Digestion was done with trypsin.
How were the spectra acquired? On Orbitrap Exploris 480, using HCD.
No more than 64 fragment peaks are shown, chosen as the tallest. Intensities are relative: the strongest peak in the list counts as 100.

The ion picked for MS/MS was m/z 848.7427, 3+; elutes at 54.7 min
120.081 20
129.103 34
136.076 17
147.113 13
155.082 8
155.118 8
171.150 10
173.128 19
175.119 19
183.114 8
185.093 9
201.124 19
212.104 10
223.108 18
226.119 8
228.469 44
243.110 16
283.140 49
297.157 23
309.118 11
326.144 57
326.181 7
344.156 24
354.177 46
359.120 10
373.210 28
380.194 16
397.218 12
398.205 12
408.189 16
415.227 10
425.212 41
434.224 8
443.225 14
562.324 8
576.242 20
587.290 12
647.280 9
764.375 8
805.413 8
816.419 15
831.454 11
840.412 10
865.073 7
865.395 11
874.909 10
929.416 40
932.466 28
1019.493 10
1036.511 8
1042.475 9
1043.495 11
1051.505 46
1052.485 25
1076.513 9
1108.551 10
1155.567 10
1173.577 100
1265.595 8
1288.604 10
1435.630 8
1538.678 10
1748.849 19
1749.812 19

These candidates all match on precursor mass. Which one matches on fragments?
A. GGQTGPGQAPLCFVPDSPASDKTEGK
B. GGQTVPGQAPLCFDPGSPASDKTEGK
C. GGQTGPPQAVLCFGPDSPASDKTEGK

GGQTVPGQAPLCFDPGSPASDKTEGK, option B. Matched b and y fragment ions: 8 for A, 16 for B and 10 for C.

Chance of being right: 0.99
Peak identities: immonium F 120.081 | y1-H2O 129.103 | y1 147.113 | int(PG) 155.082 | int(TV-CO) 173.128 | int(TV-H2O) 183.114 | int(SP) 185.093 | int(TV) 201.124 | b3 243.110 | int(PGQ) 283.140 | int(QAP) 297.157 | b4-H2O 326.144 | b4 344.156 | int(PGQA) 354.177 | a5 415.227 | b5-H2O 425.212 | y4 434.224 | b5 443.225 | y5 562.324 | y12++ 587.290 | y7 764.375 | y17++ 874.909 | y9 932.466 | y10 1019.493 | y21++ 1051.505 | y11 1076.513 | y12-H2O 1155.567 | y12 1173.577 | y13 1288.604 | y15 1538.678